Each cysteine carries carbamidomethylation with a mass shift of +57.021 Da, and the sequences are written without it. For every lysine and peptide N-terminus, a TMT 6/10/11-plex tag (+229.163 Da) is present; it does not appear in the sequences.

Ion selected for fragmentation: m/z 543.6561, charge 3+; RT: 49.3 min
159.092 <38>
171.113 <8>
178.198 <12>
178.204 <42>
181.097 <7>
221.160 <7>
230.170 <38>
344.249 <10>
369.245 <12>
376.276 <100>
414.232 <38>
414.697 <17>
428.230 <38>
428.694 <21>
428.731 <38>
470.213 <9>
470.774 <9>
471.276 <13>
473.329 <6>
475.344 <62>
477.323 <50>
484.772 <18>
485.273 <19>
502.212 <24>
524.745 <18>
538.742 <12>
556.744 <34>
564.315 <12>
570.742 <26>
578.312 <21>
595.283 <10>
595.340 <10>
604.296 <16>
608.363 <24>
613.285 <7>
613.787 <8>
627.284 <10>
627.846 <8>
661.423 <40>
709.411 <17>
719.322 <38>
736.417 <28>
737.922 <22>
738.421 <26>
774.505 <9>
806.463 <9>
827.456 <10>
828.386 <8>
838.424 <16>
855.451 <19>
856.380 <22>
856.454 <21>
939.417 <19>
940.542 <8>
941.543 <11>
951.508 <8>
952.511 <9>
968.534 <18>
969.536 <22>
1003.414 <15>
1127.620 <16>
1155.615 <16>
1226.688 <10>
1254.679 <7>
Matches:
#1 RPENELWVK (confident, 99%)
Modified residues: only the fixed ones
Theoretical neutral mass: 1627.9452 Da
Precursor error: +0.8 ppm
Share of listed intensity explained: 39%
Backbone bonds with an ion: 4 of 8
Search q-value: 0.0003
Source protein: Trimethyllysine dioxygenase, mitochondrial (Tmlhe, Q91ZE0)
Residues: 365-373
Order not shown by the fragments: R1-E5
Fragment assignments:
ion	m/z
imm W	159.092
whole tag	230.170
y1	376.276
b5(2+)	428.230
b5(2+)+i	428.731
y2	475.344
b6(2+)	484.772
b6(2+)+i	485.273
b3-NH3	595.340
y3	661.423
y4	774.505
a5	827.456
b5-NH3	838.424
b5	855.451
a6	940.542
b6-NH3	951.508
b6	968.534
b6+i	969.536

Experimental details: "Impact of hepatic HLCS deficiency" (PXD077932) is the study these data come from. The sample comes from Mus musculus. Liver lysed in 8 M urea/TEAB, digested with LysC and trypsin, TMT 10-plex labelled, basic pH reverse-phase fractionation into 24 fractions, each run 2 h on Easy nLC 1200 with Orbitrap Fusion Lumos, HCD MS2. The sample: run type: fraction series; material: liver; genotype: Hlcs floxed; time: 24 h fasted; tmt mix: eGFP-injected control and iCre-injected Hlcs liver knockout; fraction: 4. Proteins were proteolysed with trypsin. Acquisition details: instrument Orbitrap Fusion Lumos, fragmentation HCD.